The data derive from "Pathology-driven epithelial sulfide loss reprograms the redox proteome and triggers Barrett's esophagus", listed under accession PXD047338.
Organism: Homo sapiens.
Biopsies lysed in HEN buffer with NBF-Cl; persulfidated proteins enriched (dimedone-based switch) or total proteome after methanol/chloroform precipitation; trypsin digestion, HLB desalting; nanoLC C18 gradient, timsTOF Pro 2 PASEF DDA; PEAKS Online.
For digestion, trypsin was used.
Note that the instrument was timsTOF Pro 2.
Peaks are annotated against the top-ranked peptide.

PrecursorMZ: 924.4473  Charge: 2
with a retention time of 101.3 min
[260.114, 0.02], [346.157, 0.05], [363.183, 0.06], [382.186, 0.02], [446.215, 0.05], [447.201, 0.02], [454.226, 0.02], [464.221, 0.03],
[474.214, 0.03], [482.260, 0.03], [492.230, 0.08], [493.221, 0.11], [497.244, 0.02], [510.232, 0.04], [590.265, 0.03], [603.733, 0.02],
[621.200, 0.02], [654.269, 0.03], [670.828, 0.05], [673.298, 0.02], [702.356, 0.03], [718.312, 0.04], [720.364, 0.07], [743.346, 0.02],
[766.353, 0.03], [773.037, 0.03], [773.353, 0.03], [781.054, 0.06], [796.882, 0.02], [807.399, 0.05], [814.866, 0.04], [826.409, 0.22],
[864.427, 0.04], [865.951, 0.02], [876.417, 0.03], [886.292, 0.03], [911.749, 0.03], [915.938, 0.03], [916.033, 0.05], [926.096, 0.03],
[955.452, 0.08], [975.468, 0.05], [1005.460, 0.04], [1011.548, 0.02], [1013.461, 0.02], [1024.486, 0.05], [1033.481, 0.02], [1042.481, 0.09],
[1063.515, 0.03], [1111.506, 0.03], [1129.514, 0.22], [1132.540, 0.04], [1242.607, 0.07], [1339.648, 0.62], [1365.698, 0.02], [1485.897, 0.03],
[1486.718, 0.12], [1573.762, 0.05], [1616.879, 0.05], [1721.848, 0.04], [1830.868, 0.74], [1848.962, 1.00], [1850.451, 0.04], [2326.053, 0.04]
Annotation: 1365.698 y12, 382.186 b3, 1013.461 b9, 1242.607 b11, 1339.648 b12, 1486.718 b13, 1573.762 b14, 915.938 prec-17^2+
What it could be:
1. (-17.03)-QRNTNTDSIKTPFSQK, high, 90%
Elemental formula: C78H126N24O28 | Calculated monoisotopic mass: 1846.9173 Da | Explained intensity: 18% | Protein match: Neurite extension and migration factor (NEXMIF, Q5QGS0) | Taxon: Homo sapiens